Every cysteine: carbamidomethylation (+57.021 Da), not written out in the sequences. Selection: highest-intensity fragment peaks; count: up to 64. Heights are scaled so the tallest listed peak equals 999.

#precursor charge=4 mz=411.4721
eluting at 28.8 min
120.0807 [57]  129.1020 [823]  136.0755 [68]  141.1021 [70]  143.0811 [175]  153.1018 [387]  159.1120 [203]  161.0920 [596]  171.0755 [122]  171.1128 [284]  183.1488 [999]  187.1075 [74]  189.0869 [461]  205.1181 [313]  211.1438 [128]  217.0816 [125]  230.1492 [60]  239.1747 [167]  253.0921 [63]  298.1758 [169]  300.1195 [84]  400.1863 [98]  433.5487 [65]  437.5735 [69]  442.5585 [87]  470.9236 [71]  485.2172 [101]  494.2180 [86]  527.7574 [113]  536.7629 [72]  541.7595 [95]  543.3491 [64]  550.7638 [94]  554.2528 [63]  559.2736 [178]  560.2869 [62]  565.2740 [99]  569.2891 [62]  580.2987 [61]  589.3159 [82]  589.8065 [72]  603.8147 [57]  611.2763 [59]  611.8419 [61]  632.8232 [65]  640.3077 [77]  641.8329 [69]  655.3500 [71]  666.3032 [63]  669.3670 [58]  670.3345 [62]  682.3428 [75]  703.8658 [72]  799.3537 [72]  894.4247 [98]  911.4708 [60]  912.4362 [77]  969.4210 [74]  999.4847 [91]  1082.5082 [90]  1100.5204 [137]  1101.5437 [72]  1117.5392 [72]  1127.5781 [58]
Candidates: {"TSETKHDTSLKPISV": 0.85}
Formula: C70H119N19O26 | Bond coverage: 6 of 14 | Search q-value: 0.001 | From protein: Carbonic anhydrase 1 (CA1, P00915) | Protein positions: 36-50 | Protein's organism: Homo sapiens | Neutral mass: 1641.859 Da
Fragment ions: a2 161.0920 | b2-H2O 171.0755 | y2-H2O 187.1075 | b2 189.0869 | y2 205.1181 | int PIS 298.1758 | b3-H2O 300.1195 | b7^2+ 400.1863 | b12^3+ 442.5585 | b9-H2O^2+ 485.2172 | b9^2+ 494.2180 | b10-H2O^2+ 541.7595 | y5 543.3491 | b10^2+ 550.7638 | b7 799.3537 | b9-H2O 969.4210 | b10-H2O 1082.5082 | b10 1100.5204

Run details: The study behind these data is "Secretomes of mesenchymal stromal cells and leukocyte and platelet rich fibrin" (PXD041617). The sample is from Homo sapiens. The sample: material: L-PRF conditioned medium; extract: conditioned medium, 3 kDa ultrafiltration. Proteolysis: trypsin. Spectra were acquired by HCD fragmentation; the instrument was LTQ Orbitrap Elite.